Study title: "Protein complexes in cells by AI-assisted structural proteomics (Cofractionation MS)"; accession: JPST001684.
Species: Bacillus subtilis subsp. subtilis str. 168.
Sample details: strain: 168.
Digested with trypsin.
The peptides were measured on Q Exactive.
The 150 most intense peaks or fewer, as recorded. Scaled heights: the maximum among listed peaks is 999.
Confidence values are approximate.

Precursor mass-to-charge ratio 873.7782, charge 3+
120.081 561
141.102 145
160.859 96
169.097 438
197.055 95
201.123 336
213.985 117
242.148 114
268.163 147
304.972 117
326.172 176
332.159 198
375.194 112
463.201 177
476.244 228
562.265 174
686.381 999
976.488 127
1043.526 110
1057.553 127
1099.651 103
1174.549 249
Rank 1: DLPAYMVPAVFIQMDELPLTGNGK, 90%
Calculated monoisotopic mass: 2618.3124 Da
Share of listed intensity explained: 82%
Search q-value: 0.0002
Protein match: Surfactin synthase subunit 1 (srfAA, P27206)
Observed mass: 2618.313 Da
Residues whose order the peaks leave open: D1-P3, A4-V10, F11-M14, D15-L17, P18-L19, G21-K24
What each peak is: 686.381 = y7+ | 120.081 = imm(F) | 169.097 = int(PA) | 201.123 = a2+ | 476.244 = y5+ | 332.159 = int(PAY) | 463.201 = int(PAYM) | 326.172 = b3+ | 562.265 = int(PAYMV) | 268.163 = int(VPA) | 141.102 = int(PA-CO) | 1057.553 = b10+ | 242.148 = int(IQ) | 375.194 = y4+ | 1043.526 = y10+